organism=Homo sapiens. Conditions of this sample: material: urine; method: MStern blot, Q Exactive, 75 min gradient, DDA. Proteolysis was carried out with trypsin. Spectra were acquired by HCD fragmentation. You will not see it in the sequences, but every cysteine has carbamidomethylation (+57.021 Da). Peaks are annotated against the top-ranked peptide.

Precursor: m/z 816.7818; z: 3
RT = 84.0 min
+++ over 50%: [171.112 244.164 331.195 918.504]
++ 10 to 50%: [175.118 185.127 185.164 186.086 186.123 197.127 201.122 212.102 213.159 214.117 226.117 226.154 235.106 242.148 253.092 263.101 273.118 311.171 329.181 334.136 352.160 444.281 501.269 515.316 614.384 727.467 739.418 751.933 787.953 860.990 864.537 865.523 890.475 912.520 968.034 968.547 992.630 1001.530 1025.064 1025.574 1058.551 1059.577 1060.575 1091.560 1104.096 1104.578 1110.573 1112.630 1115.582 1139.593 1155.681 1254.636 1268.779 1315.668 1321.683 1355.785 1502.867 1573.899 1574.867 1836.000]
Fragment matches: y2 +PK (244.164) | y3 +S (331.195) | y4 +L (444.281) | y5 +A (515.316) | y6 +V (614.384) | y7 +L (727.467) | y8 +H (864.537) | y9 +K (992.630) | y10 +Y (1155.681) | y11 +L (1268.779) | y12 +S (1355.785) | y13 +F (1502.867) | y13(2+) (751.933) | y14 +A (1573.899) | y15(2+) +F (860.990) | y16 +D (1836.000) | y16(2+) (918.504) | y17(2+) +V (968.034) | y18(2+) +N (1025.064) | y19(2+) +A (1060.575) | y20(2+) +S (1104.096) | b2 +GL (171.112) | b3 +A (242.148) | b4 +S (329.181) | b20(2+) (1059.577) | y2-H2O (226.154) | b4-H2O (311.171) | internal-LA (185.127) | internal-LV-CO (185.164) | internal-AN (186.086) | internal-NV-CO (186.123) | internal-SL (201.122) | internal-LV (213.159) | internal-NV (214.117) | internal-FS (235.106) | internal-DF (263.101) | internal-SAN (273.118) | internal-DFA (334.136) | y18(2+) isotope (1025.574)
First choice: GLASANVDFAFSLYKHLVALSPK
Chance of being right: 0.99
Competing matches: nothing close
Modified residues: none | Elemental formula: C115H178N28O31 | Precursor mass error: +0.9 ppm | Matched intensity: 71% | From protein: Corticosteroid-binding globulin (SERPINA6, P08185) | Protein positions: 38-60 | Precursor neutral mass: 2447.324 Da